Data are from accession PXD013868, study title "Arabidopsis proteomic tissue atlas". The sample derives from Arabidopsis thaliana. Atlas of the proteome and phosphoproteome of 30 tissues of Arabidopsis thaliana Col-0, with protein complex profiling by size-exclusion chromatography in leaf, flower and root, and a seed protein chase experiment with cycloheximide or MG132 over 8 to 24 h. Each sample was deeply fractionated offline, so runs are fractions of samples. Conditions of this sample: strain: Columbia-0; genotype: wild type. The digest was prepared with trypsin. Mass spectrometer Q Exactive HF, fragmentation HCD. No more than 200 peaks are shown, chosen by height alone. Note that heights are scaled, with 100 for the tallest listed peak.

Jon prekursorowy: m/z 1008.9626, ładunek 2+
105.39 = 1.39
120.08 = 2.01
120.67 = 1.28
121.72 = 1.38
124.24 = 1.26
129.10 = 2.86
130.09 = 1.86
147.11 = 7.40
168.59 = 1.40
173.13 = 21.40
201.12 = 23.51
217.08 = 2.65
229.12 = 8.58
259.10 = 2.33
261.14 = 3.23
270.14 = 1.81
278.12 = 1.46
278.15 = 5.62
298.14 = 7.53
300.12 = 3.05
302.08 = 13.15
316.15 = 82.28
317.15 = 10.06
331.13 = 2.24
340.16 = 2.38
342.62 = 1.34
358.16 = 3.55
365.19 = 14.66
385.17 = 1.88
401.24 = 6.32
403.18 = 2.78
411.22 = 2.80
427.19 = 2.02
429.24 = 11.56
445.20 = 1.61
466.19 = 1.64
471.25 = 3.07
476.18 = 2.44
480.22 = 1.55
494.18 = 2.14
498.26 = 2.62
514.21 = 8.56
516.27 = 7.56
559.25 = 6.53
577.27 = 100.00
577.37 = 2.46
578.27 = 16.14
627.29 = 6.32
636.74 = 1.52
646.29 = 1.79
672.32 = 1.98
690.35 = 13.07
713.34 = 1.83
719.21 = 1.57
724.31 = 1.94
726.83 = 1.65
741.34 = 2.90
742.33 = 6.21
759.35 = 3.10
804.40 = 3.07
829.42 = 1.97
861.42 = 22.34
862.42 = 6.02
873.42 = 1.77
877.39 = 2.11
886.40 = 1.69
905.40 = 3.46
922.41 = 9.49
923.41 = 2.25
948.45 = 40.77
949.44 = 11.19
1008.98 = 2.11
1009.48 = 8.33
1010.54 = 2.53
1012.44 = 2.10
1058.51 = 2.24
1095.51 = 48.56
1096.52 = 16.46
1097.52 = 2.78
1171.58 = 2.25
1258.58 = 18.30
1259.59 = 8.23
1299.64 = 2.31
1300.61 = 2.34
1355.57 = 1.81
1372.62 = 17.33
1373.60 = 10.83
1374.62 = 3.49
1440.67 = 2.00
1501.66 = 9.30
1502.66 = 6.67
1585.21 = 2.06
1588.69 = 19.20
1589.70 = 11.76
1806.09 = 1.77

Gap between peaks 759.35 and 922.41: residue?
The separation is 163.06, consistent with tyrosine (Y) at residue mass 163.06.

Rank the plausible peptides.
{"SLDLSENYFSGNLPDSMK": "secure"}

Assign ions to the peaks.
{"577.27": "y5+", "316.15": "b3+", "1095.51": "y10+", "948.45": "y9+", "201.12": "b2+", "861.42": "y8+", "173.13": "a2+", "1588.69": "y14+", "1258.58": "y11+", "1372.62": "y12+", "1096.52": "y10+ isotope", "578.27": "y5+ isotope", "365.19": "y3+", "690.35": "y6+", "429.24": "b4+", "949.44": "y9+ isotope", "317.15": "b3+ isotope", "922.41": "b8+", "1501.66": "y13+", "229.12": "internal-LD", "516.27": "b5+", "298.14": "b3-H2O+", "147.11": "y1+", "1502.66": "y13+ isotope", "401.24": "a4+", "627.29": "b6-H2O+", "742.33": "b7-NH3+", "862.42": "y8+ isotope", "278.15": "y2+", "905.40": "b8-NH3+", "759.35": "b7+", "804.40": "y7+", "300.12": "internal-PDS", "741.34": "b7-H2O+", "129.10": "y1-H2O+", "411.22": "b4-H2O+", "1097.52": "y10+ 2nd isotope", "217.08": "internal-SE", "498.26": "b5-H2O+", "259.10": "internal-SGN", "923.41": "b8+ isotope", "331.13": "internal-SEN", "120.08": "immonium F", "1440.67": "b13+", "130.09": "y1-NH3+", "445.20": "internal-DLSE", "480.22": "y4+"}